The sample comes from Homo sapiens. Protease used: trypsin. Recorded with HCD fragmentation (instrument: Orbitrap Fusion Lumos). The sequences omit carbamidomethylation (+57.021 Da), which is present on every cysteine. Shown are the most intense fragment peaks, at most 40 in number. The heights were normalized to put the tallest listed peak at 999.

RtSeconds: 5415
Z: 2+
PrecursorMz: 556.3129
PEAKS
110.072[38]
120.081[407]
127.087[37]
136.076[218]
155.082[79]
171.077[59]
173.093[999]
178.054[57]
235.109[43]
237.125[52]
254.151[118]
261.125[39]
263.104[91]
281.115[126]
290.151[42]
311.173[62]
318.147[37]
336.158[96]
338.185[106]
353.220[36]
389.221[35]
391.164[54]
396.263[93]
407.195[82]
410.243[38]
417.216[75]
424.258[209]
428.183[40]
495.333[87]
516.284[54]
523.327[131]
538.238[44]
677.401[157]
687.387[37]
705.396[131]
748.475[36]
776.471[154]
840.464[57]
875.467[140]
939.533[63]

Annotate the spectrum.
{"y2 +PG": 173.093, "y3 +Y": 336.158, "b3 +VPG": 254.151, "b4 +V": 353.220, "b5 +G": 410.243, "b6 +L": 523.327, "b8 +PG": 677.401, "b9 +V": 776.471, "b10 +Y": 939.533, "y2-H2O": 155.082, "y3-H2O": 318.147, "y4-H2O": 417.216, "a6": 495.333, "a9": 748.475, "internal YP": 261.125, "internal PGVG": 311.173, "internal PGVGL": 424.258, "Y immonium": 136.076}

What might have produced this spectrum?
VPGVGLPGVYPG - firm, 99%

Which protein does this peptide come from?
Elastin (ELN, P15502), residues 141 to 152.

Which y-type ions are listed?
y2 and y3.

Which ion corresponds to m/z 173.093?
The signal at m/z 173.093 corresponds to y2, namely the last 2 residues (PG), charge 1+.

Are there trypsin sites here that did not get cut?
Zero missed sites.